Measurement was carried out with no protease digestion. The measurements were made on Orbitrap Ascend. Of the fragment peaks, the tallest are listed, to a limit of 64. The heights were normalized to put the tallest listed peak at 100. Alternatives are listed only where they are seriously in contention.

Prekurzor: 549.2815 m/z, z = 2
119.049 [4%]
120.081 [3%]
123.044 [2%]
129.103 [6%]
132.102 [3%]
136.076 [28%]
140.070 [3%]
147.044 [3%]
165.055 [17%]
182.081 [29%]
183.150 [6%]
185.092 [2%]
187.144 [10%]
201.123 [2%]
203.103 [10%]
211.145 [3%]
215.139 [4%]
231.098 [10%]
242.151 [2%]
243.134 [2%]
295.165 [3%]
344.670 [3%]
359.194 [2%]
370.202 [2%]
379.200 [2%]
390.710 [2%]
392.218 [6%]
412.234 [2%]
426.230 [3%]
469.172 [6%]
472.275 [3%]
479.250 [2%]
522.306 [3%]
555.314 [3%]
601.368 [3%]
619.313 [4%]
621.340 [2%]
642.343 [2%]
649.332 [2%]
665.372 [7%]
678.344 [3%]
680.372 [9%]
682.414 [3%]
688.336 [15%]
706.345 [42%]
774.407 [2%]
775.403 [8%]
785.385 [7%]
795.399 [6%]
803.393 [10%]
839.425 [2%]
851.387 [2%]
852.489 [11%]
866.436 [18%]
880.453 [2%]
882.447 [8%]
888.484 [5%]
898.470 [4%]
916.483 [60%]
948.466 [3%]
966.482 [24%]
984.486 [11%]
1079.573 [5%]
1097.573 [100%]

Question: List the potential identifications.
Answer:
#1 KTEIM[+15.9949]SPLY | 0.99

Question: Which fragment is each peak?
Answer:
* 136.076 = imm(Y)
* 182.081 = y1
* 295.165 = y2
* 344.670 = b6-H2O++
* 359.194 = b3
* 392.218 = y3
* 472.275 = b4
* 479.250 = y4
* 555.314 = b5-CH4SO
* 619.313 = b5
* 642.343 = b6-CH4SO
* 688.336 = b6-H2O
* 706.345 = b6
* 775.403 = a7
* 785.385 = b7-H2O
* 803.393 = b7
* 852.489 = b8-CH4SO
* 888.484 = a8
* 898.470 = b8-H2O
* 916.483 = b8

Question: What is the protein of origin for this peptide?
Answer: pre-rRNA 2'-O-ribose RNA methyltransferase FTSJ3 (FTSJ3, Q8IY81), residues 579 to 587.

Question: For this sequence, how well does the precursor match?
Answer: Against the calculated m/z of 549.2810, the error is +0.9 ppm.

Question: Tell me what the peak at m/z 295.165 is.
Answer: m/z 295.165 is y2: the last 2 residues (LY), charge 1+.

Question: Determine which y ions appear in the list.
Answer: y1, y2, y3 and y4.